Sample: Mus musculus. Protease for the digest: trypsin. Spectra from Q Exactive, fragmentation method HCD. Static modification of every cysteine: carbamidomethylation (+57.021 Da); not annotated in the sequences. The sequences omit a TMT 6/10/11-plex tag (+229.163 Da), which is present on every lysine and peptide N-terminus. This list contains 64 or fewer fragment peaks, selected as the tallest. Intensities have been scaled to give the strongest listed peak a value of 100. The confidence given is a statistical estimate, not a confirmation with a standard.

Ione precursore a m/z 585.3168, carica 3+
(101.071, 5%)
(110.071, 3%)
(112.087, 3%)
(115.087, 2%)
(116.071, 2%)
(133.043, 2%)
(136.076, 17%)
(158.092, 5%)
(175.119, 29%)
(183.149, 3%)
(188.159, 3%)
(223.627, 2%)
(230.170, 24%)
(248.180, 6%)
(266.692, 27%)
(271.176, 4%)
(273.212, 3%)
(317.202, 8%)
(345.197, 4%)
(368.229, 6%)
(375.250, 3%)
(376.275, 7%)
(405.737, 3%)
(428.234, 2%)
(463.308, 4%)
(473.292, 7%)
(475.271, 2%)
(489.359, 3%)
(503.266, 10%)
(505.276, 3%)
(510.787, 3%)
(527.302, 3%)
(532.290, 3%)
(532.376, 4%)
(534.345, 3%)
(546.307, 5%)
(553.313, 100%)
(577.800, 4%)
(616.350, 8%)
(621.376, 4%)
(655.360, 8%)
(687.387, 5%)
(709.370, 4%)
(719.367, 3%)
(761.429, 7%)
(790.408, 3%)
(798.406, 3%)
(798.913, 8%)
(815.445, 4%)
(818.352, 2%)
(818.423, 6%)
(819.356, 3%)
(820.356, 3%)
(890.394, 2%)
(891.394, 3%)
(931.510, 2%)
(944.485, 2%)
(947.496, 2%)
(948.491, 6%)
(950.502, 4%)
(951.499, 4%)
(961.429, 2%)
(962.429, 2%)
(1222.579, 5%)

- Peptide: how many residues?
  Length: 11 residues.

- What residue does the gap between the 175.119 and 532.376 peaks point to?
  A residue mass of 357.258, that of lysine (K) with a TMT 6/10/11-plex tag, matches the observed gap of 357.257.

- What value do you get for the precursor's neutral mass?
  The value is 1752.929 Da, the product of (m/z − 1.00728) and 3.

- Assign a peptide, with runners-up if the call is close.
  1) SGELAQEYDKR: strong

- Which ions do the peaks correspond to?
  101.07 Imm-Q; 112.09 Imm-R-NH3; 136.08 Imm-Y; 158.09 y1-NH3; 175.12 y1; 230.17 whole tag; 266.69 y2(2+); 317.20 b1; 405.74 y4(2+); 475.27 a3; 503.27 b3; 532.38 y2; 616.35 b4; 687.39 b5; 815.45 b6; 944.49 b7; 1222.58 b9

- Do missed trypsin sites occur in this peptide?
  1 altogether: after K10.

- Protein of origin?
  Structural maintenance of chromosomes protein 1A (Smc1a, Q9CU62), residues 161 to 171.